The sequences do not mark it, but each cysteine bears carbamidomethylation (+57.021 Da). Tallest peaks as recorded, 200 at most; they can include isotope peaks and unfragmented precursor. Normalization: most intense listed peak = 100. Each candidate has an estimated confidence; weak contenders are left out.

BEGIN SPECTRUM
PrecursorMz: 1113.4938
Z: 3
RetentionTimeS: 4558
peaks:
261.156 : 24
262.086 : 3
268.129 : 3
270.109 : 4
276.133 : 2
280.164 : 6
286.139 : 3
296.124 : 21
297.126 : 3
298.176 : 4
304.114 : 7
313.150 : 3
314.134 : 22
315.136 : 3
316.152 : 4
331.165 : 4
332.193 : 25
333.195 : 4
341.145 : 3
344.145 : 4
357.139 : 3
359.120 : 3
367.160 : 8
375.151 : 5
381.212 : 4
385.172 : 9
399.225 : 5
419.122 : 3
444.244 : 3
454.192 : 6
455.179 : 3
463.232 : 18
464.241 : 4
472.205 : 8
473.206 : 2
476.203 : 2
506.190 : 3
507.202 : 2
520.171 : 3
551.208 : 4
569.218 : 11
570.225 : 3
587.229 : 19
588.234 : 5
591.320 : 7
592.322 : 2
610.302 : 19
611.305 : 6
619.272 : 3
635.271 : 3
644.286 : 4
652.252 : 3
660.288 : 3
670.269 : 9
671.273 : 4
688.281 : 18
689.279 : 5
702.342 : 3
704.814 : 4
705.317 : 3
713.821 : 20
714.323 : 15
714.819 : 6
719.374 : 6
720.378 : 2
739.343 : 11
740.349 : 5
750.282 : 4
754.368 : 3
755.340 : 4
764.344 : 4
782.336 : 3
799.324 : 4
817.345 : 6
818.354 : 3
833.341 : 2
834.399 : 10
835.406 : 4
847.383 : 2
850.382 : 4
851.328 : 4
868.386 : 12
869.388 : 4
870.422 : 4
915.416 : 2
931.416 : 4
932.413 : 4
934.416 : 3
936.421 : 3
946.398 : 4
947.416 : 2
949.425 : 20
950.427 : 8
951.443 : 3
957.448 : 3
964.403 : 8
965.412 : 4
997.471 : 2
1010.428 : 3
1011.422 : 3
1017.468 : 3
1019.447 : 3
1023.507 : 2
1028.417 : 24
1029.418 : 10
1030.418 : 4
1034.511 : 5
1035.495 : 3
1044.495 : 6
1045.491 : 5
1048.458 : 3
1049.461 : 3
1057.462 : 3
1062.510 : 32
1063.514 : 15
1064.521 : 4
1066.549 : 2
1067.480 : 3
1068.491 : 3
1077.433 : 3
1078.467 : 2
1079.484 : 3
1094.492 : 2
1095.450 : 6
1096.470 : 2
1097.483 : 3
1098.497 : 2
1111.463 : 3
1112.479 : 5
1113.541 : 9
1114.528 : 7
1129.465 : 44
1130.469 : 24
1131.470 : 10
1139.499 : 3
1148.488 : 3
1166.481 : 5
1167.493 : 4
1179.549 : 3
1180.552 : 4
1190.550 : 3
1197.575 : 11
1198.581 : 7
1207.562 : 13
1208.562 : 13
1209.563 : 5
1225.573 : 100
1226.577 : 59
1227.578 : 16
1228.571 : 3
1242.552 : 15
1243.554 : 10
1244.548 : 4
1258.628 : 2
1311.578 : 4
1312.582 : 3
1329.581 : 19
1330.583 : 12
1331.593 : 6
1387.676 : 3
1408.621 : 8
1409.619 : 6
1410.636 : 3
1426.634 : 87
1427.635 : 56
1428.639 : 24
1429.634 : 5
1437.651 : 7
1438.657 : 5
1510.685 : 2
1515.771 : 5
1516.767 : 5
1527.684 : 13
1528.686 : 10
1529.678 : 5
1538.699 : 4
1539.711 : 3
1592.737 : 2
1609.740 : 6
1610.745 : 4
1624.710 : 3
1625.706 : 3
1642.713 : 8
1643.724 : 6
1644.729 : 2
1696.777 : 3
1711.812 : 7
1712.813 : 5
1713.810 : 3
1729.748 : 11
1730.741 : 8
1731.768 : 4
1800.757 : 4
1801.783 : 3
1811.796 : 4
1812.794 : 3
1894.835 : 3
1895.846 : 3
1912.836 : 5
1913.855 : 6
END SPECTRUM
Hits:
#1 KSDLFQDDLYPDTASDTPSLTCEEFMAGGK, 0.99
Formula: C143H216N34O54S2; Monoisotopic mass: 3337.4643 Da; Precursor mass error: -1.4 ppm; Intensity explained: 77%; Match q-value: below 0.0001; Protein's organism: Dreissena polymorpha; Neutral mass: 3337.460 Da
Fragment annotation: y3+ = 261.156, internal-TC = 262.086, internal-TPS-H2O = 268.129, internal-FQ = 276.133, internal-PSL-H2O = 280.164, internal-TPS = 286.139, internal-PSL = 298.176, internal-SDT = 304.114, b3-H2O+ = 313.150, b3-NH3+ = 314.134, b3-NH3+ M+1 = 315.136, internal-SDL = 316.152, b3+ = 331.165, y4+ = 332.193, y4+ M+1 = 333.195, internal-DDL = 344.145, internal-QDD = 359.120, internal-DTAS = 375.151, internal-PDTA = 385.172, internal-TPSL = 399.225, internal-CEE = 419.122, b4+ = 444.244, y5+ = 463.232, internal-QDDL = 472.205, internal-QDDL M+1 = 473.206, internal-FQDD = 506.190, internal-TCEE = 520.171, internal-PDTASD = 587.229, internal-PDTASD M+1 = 588.234, y6+ = 610.302, y6+ M+1 = 611.305, b6-NH3+ = 702.342, y13-H2O++ = 704.814, y13-H2O++ M+1 = 705.317, y13++ = 713.821, y13++ M+1 = 714.323, y13++ M+2 = 714.819, b6+ = 719.374, b6+ M+1 = 720.378, y7+ = 739.343, y7+ M+1 = 740.349, y14-H2O++ = 755.340, y14++ = 764.344, b7+ = 834.399, b7+ M+1 = 835.406, y8-H2O+ = 850.382, y8+ = 868.386, y8+ M+1 = 869.388, b8-H2O+ = 931.416, b8-H2O+ M+1 = 932.413, b8+ = 949.425, b8+ M+1 = 950.427, y9+ = 1028.417, y9+ M+1 = 1029.418, y9+ M+2 = 1030.418, a9+ = 1034.511, b9-H2O+ = 1044.495, b9-H2O+ M+1 = 1045.491, y20-H2O++ = 1048.458, y20++ = 1057.462, b9+ = 1062.510, b9+ M+1 = 1063.514, b9+ M+2 = 1064.521, y10-H2O+ = 1111.463, y10+ = 1129.465, y10+ M+1 = 1130.469, y10+ M+2 = 1131.470, a10+ = 1197.575, a10+ M+1 = 1198.581, b10-H2O+ = 1207.562, b10-H2O+ M+1 = 1208.562, b10-H2O+ M+2 = 1209.563, b10+ = 1225.573, b10+ M+1 = 1226.577, b10+ M+2 = 1227.578, b10+ M+3 = 1228.571, y11+ = 1242.552, y11+ M+1 = 1243.554, y11+ M+2 = 1244.548, y12-H2O+ = 1311.578, y12-H2O+ M+1 = 1312.582, y12+ = 1329.581, y12+ M+1 = 1330.583, y12+ M+2 = 1331.593, y13-H2O+ = 1408.621, y13-H2O+ M+1 = 1409.619, y13+ = 1426.634, y13+ M+1 = 1427.635, y13+ M+2 = 1428.639, y13+ M+3 = 1429.634, b12+ = 1437.651, b12+ M+1 = 1438.657, y14+ = 1527.684, y14+ M+1 = 1528.686, y14+ M+2 = 1529.678, b13+ = 1538.699, b13+ M+1 = 1539.711, b14+ = 1609.740, b14+ M+1 = 1610.745, y15-H2O+ = 1624.710, y15-H2O+ M+1 = 1625.706, y15+ = 1642.713, y15+ M+1 = 1643.724, y15+ M+2 = 1644.729, b15+ = 1696.777, y16+ = 1729.748, y16+ M+1 = 1730.741, b16+ = 1811.796, b16+ M+1 = 1812.794, b17-H2O+ = 1894.835, b17-H2O+ M+1 = 1895.846, b17+ = 1912.836, b17+ M+1 = 1913.855

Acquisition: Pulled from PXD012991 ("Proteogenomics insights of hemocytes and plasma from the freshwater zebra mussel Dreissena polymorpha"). The sample derives from Dreissena polymorpha. The proteins underwent trypsin digestion. These spectra were measured on Q Exactive.